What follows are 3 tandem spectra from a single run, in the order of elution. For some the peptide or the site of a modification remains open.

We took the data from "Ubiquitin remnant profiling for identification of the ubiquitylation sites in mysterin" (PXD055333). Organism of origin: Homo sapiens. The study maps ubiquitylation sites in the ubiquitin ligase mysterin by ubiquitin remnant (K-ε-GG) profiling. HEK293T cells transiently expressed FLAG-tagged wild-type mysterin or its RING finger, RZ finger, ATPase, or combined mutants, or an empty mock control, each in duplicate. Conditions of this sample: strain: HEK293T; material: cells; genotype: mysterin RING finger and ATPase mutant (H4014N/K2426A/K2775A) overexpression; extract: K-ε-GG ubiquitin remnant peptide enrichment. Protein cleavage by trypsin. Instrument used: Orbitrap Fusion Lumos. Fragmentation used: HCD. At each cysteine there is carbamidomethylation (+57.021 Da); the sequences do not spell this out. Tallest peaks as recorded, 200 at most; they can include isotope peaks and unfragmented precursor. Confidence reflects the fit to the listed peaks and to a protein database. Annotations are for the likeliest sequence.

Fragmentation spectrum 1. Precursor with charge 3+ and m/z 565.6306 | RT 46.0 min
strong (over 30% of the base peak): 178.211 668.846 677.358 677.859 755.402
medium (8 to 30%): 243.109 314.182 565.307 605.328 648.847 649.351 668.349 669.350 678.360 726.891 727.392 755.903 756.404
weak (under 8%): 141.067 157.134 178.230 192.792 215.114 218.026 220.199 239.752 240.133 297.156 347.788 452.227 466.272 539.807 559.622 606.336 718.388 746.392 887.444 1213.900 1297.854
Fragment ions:
mz,ion
677.358,y12^2
677.859,y12^2 M+1
755.402,y14^2
668.846,y12-17^2
678.360,y12^2 M+2
648.847,y11^2
243.109,b4
668.349,y12-18^2
755.903,y14^2 M+1
756.404,y14^2 M+2
649.351,y11^2 M+1
727.392,y13^2 M+1
726.891,y13^2
669.350,y12-17^2 M+1
605.328,y10^2
539.807,y9^2
215.114,a4
559.622,parent-18^3
746.392,y14-18^2
First choice: GGAGVGSMTKIYGGRQR
Reliability: probable
Competing matches: -
Chemical formula: C70H119N25O22S

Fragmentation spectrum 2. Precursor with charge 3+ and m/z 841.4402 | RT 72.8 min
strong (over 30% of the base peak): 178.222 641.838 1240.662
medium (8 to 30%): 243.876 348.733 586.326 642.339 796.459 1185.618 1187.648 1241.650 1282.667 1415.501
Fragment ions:
mz,ion
641.838,y11^2
1240.662,b10
642.339,y11^2 M+1
1185.618,y10
1282.667,y11
586.326,y5
796.459,y7
First choice: FLEHK(gg)GPVFAPPYEPLPENVK
Reliability: uncertain
Competing matches: -

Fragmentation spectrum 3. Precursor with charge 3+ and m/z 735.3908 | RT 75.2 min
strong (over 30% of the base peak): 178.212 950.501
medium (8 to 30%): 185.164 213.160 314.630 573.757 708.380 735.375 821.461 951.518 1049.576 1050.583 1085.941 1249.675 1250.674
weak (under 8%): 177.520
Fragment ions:
mz,ion
950.501,y6
708.380,y4
1049.576,y7
185.164,a2
821.461,y5
213.160,b2
1050.583,y7 M+1
1249.675,y9
1250.674,y9 M+1
First choice: LVEDNPSSLSLVEIYK(gg)QR
Reliability: probable
Competing matches: -
Chemical formula: C96H158N26O33